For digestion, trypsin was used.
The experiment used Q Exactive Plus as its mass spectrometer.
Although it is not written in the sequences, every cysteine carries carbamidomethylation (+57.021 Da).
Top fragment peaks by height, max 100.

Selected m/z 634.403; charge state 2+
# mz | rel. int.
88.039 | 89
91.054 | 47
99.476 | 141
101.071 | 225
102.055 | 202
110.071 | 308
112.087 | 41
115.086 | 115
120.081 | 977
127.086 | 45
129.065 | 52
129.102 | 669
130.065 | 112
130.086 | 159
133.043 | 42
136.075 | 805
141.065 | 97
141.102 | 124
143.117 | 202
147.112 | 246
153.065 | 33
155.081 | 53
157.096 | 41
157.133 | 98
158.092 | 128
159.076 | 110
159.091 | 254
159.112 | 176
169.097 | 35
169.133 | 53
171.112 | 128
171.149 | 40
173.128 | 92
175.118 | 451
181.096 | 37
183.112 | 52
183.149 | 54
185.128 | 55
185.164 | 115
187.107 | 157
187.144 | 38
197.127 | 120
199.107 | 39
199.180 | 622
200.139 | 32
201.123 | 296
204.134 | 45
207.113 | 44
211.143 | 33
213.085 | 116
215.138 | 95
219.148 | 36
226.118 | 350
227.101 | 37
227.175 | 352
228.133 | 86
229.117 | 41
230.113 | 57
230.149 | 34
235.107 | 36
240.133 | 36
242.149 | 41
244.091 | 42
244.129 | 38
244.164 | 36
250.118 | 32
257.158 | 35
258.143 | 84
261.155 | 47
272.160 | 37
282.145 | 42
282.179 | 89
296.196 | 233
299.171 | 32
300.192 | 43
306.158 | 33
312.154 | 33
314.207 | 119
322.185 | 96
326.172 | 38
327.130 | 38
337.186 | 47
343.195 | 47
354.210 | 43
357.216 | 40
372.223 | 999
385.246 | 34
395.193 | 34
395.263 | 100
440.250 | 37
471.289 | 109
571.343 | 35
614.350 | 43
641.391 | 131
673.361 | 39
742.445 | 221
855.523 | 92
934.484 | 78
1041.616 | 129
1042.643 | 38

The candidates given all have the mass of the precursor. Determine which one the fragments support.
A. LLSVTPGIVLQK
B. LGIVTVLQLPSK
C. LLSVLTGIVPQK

C. Matching the b and y ions to the spectrum gives 5 for A, 2 for B and 9 for C.

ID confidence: 0.99
Ion assignments:
- 101.071: immonium Q
- 129.102: y1-18
- 130.086: y1-17
- 147.112: y1
- 199.180: a2
- 227.175: b2
- 257.158: y2-18
- 258.143: y2-17
- 272.160: internal LTG
- 282.179: internal LSV-18
- 296.196: b3-18
- 300.192: internal LSV
- 314.207: b3
- 354.210: y3-18
- 372.223: y3
- 385.246: internal LTGI
- 395.263: b4-18
- 471.289: y4
- 641.391: y6
- 742.445: y7
- 855.523: y8
- 1041.616: y10